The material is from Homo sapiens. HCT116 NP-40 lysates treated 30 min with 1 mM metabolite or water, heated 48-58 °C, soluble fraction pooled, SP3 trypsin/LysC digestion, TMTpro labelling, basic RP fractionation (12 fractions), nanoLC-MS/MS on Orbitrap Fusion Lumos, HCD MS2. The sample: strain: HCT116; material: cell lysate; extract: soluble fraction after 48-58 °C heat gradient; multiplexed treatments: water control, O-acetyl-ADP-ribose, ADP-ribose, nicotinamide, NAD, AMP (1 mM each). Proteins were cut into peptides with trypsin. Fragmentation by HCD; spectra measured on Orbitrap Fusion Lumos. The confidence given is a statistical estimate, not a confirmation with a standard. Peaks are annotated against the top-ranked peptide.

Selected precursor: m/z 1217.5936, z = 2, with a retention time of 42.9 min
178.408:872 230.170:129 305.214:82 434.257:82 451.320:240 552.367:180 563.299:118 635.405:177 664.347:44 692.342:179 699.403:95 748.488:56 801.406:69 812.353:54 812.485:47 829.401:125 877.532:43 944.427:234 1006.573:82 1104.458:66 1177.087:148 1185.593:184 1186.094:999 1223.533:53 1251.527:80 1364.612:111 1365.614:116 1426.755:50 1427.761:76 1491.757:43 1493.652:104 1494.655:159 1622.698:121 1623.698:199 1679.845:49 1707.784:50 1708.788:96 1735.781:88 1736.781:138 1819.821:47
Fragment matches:
y1: 451.320
y2: 552.367
y3: 699.403
y4: 812.485
b1: 434.257
b2: 563.299
b3: 692.342
b4: 829.401
b5: 944.427
b6: 1104.458
b7: 1251.527
b8: 1364.612
b9: 1493.652
b10: 1622.698
b11: 1735.781
y3-CH4SO: 635.405
y4-CH4SO: 748.488
y5-CH4SO: 877.532
y6-CH4SO: 1006.573
y9-CH4SO: 1426.755
a3: 664.347
a4: 801.406
a7: 1223.533
a11: 1707.784
p-CH4SO^2: 1185.593
cleaved tag: 305.214
b8 isotope: 1365.614
y9-CH4SO isotope: 1427.761
b9 isotope: 1494.655
b10 isotope: 1623.698
a11 isotope: 1708.788
b11 isotope: 1736.781
Proposed sequence: (+304.21)-EEEHDC(+57.02)FLEEIM(+15.99)TK(+304.21)
Chance of being right: 99%
PTMs: a TMTpro tag on the N-terminus, carbamidomethylation on C6, oxidation on M12 and a TMTpro tag on K14; Molecular formula: C92[13C]14H166N20[15N]4O36S2; Monoisotopic mass: 2433.1689 Da; Precursor error: +1.5 ppm; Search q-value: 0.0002; Organism: Homo sapiens; Order not shown by the fragments: none